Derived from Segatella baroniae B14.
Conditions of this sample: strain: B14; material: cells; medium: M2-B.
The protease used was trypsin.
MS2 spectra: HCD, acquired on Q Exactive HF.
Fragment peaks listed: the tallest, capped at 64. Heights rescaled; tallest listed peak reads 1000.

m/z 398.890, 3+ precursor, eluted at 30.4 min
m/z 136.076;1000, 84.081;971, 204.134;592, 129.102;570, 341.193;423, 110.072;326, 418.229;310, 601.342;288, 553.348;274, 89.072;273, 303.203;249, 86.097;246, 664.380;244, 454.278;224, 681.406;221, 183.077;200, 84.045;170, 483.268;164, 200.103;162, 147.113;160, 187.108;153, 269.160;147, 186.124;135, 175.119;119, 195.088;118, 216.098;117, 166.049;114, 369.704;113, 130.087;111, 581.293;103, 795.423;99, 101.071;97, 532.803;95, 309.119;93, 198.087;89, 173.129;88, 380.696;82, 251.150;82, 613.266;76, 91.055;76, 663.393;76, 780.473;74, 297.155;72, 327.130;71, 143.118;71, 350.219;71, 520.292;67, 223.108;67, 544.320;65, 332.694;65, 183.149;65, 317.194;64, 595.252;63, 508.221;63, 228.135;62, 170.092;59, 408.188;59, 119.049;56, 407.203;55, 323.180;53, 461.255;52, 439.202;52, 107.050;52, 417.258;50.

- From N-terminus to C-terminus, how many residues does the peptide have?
  The peptide has 12 residues.

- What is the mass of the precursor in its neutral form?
  Applying (m/z − 1.00728) × 3 yields 1193.648 Da.

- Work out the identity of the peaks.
  y1 (147.113), y2 (204.134), y3 (341.193), y4 (454.278), y5 (553.348), y6 (681.406), y7 (780.473), b2 (200.103), y1-H2O (129.102), y1-NH3 (130.087), y2-H2O (186.124), y2-NH3 (187.108), y3-H2O (323.180), y6-NH3 (664.380), y6-NH3^2+ (332.694), b2-NH3 (183.077), internal GGT-H2O (198.087), internal GGT (216.098), internal VIH (350.219), imm Q-NH3 (84.045), imm K-NH3 (84.081), imm L/I (86.097), imm Q (101.071), imm H (110.072)

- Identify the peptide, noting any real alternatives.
  AQGGTVQVIHGK - almost certain
Probable co-eluting peptide: KVGIGHGNLAAR, 3+, precursor 398.24. Ions: y1 (175.119), y3 (317.194), y5 (544.320), y6 (601.342), y8 (795.423)